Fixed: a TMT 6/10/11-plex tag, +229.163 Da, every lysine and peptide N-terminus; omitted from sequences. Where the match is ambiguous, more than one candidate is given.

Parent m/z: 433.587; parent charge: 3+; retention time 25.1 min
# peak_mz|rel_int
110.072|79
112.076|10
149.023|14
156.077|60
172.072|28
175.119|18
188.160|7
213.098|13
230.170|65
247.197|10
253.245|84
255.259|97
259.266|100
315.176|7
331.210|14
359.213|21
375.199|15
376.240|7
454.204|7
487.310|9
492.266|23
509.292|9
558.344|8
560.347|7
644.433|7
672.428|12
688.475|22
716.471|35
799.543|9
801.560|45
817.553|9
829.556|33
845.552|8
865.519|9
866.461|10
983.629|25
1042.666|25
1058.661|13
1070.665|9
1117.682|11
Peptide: EKLP[Oxidation]GSGH (possible)
Marked peaks: 110.072 = immonium H, 156.077 = y1, 213.098 = y2, 230.170 = cleaved tag, 359.213 = b1, 688.475 = a2, 716.471 = b2, 801.560 = a3, 829.556 = b3

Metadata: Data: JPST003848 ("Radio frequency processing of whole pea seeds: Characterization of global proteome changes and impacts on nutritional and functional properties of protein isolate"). Species sampled: Lathyrus oleraceus subsp. oleraceus. Digestion: trypsin. MS used: Q Exactive.